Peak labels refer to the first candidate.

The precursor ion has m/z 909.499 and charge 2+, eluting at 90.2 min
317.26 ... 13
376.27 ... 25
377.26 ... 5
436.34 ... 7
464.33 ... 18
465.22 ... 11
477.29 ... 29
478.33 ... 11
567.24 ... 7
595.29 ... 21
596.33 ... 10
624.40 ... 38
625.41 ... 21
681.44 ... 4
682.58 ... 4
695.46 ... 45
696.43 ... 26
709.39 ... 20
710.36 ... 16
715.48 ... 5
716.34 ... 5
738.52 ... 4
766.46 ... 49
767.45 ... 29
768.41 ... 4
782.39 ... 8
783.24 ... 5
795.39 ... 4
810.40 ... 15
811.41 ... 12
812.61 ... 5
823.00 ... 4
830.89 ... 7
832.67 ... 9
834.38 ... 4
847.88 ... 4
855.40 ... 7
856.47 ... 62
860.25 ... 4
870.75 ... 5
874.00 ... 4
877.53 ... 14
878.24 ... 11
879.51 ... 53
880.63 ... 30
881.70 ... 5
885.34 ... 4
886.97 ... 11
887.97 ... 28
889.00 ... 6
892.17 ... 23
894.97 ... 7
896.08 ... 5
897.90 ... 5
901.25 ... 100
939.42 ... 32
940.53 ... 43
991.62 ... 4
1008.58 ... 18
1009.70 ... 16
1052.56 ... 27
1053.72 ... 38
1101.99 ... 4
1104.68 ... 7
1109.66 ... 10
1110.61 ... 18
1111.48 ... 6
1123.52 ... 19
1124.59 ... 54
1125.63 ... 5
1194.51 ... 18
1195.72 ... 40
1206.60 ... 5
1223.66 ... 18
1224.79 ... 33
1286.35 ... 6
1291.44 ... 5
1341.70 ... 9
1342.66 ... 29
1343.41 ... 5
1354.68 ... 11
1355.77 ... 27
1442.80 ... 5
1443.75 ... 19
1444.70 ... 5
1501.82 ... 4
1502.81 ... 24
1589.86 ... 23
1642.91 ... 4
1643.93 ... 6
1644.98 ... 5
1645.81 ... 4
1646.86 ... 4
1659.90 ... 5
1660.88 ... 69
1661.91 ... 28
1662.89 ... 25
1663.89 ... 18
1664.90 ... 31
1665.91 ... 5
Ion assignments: 376.27 y1 +K[TMT6plex], 477.29 y2 +T, 624.40 y3 +F, 695.46 y4 +A, 766.46 y5 +A, 879.51 y6 +L, 1008.58 y7 +E, 1109.66 y8 +T, 1223.66 y9 +N, 1354.68 y10 +M, 1501.82 y11 +F, 317.26 b1 +[TMT6plex]-S, 464.33 b2 +F, 595.29 b3 +M, 709.39 b4 +N, 810.40 b5 +T, 939.42 b6 +E, 1052.56 b7 +L, 1123.52 b8 +A, 1194.51 b9 +A, 1341.70 b10 +F, 1442.80 b11 +T, 991.62 y7-NH3, 1206.60 y9-NH3, 436.34 a2, 567.24 a3, 681.44 a4, 782.39 a5, 377.26 y1 isotope, 478.33 y2 isotope, 596.33 b3 isotope, 625.41 y3 isotope, 696.43 y4 isotope, 767.45 y5 isotope, 880.63 y6 isotope
Ranked matches: {"[TMT6plex]-SFMNTELAAFTK[TMT6plex]": 0.99}
Theoretical neutral mass: 1816.9799 Da; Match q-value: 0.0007; Precursor neutral mass: 1816.983 Da; Termini: one end was not made by the enzyme

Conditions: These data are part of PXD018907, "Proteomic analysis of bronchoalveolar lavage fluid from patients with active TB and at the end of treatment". Source species: Homo sapiens. Sample details: material: bronchoalveolar lavage fluid supernatant; mixed groups: active TB pretreatment and end of treatment in one TMT set; extract: albumin and IgG depleted, C18 StageTip fractionated peptides; fraction: fraction 8. Peptides were produced with trypsin as the protease. Tandem mass spectra were obtained on Orbitrap Fusion Lumos by means of CID fragmentation. Fragment m/z values are accurate only to about 0.5.